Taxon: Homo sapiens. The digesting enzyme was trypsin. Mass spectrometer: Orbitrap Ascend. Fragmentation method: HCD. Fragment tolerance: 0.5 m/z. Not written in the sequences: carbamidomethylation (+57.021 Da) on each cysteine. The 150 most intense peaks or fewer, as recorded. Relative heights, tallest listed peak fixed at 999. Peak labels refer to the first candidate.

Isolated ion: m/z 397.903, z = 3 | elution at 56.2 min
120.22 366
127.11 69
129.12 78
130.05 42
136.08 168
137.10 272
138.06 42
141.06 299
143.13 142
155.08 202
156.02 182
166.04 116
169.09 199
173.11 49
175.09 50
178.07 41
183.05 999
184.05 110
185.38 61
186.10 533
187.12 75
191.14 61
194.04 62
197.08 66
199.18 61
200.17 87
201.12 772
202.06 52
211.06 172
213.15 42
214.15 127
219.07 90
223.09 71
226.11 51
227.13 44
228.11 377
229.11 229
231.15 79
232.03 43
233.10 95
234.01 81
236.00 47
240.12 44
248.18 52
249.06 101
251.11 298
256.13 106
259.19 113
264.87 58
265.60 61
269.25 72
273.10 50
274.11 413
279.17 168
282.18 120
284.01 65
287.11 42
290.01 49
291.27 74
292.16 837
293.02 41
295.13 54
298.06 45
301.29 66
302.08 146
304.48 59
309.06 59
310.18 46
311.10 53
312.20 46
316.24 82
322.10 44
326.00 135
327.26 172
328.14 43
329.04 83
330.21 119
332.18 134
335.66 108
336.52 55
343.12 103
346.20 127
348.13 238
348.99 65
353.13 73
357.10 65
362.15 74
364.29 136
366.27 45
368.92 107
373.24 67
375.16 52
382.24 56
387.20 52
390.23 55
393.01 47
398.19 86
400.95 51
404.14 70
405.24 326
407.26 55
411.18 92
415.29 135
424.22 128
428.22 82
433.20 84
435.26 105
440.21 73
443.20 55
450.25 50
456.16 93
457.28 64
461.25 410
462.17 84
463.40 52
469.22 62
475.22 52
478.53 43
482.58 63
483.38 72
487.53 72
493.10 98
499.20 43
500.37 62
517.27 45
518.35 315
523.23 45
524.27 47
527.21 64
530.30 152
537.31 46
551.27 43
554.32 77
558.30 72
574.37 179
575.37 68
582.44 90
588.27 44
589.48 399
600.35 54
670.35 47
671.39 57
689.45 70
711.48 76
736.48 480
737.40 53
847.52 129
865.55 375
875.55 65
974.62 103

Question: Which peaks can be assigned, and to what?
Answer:
292.16  y(2)
736.48  y(6)
274.11  y(2)-H2O
589.48  y(5)
228.11  b(2)
865.55  y(7)
120.22  immonium F
405.24  y(3)
518.35  y(4)
137.10  y(1)-H2O
155.08  y(1)
327.26  b(3)
302.08  b(5)^2
368.92  y(6)^2
456.16  b(4)
200.17  a(2)
433.20  y(7)^2
428.22  a(4)
737.40  y(6) iso1

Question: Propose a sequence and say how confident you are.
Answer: LNVEFALIHK(+8.01) [high]